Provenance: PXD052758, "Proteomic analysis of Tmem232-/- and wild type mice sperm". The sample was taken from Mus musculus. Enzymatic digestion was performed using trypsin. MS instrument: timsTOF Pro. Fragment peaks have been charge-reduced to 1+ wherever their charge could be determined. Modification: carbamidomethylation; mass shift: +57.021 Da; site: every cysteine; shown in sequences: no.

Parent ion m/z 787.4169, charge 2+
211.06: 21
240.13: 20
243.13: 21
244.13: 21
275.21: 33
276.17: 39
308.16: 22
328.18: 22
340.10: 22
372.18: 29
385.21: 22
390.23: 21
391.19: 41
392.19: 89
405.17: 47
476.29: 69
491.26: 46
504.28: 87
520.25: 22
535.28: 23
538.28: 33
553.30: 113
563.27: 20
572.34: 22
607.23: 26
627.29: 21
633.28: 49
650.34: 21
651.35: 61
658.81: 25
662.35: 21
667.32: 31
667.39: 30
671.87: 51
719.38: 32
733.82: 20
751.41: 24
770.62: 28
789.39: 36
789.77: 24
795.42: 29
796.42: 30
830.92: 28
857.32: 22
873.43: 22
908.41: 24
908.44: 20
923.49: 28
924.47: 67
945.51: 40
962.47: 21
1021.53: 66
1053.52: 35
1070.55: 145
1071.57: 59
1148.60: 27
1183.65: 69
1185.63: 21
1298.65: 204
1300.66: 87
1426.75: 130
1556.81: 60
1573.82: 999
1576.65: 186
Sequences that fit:
1. FKDIFQEIYDKK, probability 0.99
Molecular formula: C75H112N16O21; Share of listed intensity explained: 57%; Bond coverage: 9 of 11; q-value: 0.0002
Interpreted peaks: y2+ 275.21; b2+ 276.17; b3+ 391.19; internal FQE 405.17; b4+ 504.28; y4-H2O+ 535.28; y4+ 553.30; b5+ 651.35; y6+ 795.42; b7+ 908.44; y7+ 923.49; b8+ 1021.53; y8-NH3+ 1053.52; y8+ 1070.55; y9+ 1183.65; y10+ 1298.65; y11+ 1426.75; p+ 1573.82